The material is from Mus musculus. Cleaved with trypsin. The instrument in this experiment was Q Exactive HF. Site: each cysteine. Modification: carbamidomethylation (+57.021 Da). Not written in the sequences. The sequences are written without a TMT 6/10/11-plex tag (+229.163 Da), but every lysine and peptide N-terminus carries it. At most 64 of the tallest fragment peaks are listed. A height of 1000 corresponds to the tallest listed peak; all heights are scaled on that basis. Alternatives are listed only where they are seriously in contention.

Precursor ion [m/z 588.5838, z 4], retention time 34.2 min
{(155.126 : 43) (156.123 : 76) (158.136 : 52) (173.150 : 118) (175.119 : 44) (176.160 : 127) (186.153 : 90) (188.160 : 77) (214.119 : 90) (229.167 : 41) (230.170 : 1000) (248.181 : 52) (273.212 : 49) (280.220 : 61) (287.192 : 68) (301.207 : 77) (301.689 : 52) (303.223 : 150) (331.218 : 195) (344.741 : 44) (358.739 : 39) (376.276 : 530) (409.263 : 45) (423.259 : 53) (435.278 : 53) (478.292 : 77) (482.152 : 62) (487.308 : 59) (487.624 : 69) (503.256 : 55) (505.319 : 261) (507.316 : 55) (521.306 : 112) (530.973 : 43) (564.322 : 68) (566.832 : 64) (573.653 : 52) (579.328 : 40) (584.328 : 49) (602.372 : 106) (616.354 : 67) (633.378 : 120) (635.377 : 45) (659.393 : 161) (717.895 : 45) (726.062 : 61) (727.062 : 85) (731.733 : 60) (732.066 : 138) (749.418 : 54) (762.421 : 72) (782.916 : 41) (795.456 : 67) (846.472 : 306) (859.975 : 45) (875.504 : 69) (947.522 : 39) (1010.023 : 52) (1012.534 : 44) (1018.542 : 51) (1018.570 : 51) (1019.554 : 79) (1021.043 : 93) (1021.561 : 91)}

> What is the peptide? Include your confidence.
1. KEEKEEEEQEK - firm

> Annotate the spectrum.
tag ion 230.170; b2(2+) 358.739; y1 376.276; b3(2+) 423.259; y2-H2O 487.308; b6(3+) 487.624; y2 505.319; b8(3+) 573.653; precursor-NH3(4+) 584.328; y3-NH3 616.354; y3 633.378; y4 762.421; b7(2+) 795.456; b8(2+) 859.975

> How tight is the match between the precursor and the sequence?
theoretical_mz=588.5833; error=+0.9 ppm.

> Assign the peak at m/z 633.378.
m/z 633.378: y3, the last 3 residues (QEK), charge 1+.